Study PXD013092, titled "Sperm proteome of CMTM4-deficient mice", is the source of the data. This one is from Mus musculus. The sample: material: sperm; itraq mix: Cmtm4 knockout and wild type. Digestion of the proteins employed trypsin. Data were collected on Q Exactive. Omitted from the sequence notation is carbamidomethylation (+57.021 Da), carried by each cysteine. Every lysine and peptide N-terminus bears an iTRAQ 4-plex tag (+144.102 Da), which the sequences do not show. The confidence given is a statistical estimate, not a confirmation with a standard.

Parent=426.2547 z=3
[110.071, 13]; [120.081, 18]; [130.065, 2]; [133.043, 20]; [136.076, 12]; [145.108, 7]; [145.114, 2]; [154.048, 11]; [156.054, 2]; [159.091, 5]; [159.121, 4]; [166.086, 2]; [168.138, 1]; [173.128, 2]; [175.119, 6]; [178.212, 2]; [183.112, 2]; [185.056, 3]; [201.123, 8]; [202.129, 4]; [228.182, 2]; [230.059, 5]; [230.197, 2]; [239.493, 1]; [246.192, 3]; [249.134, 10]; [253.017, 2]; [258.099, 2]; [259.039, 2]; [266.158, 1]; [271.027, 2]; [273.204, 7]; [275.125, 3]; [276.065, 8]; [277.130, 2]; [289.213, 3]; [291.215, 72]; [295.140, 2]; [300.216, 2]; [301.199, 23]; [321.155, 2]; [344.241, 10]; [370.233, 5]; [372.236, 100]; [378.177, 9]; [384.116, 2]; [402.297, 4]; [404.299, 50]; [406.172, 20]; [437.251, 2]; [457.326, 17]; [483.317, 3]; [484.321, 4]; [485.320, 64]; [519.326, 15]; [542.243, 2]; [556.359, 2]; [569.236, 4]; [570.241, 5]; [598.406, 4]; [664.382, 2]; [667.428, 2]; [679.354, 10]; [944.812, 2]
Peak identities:
| m/z | ion |
|---|---|
| 291.215 | y_1+ +K |
| 404.299 | y_2+ +I |
| 519.326 | y_3+ +D |
| 679.354 | y_4+ +C |
| 202.129 | b_1+ +G |
| 301.199 | b_2+ +V |
| 372.236 | b_3+ +A |
| 485.320 | b_4+ +L |
| 598.406 | b_5+ +L |
| 273.204 | a_2+ |
| 344.241 | a_3+ |
| 457.326 | a_4+ |
| 276.065 | internal-CD |
| 133.043 | Imm-C(cam) |
| 145.108 | cleaved tag |
Rank 1: GVALLCDIK
Confidence: confident
Modified residues: only the fixed ones
Chemical formula: C51[13C]6H101N13[15N]2O15S
Theoretical neutral mass: 1275.7464 Da
Bond coverage: 8 of 8
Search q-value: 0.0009
Taxon: Mus musculus
Precursor neutral mass: 1275.742 Da
Residues whose order the peaks leave open: none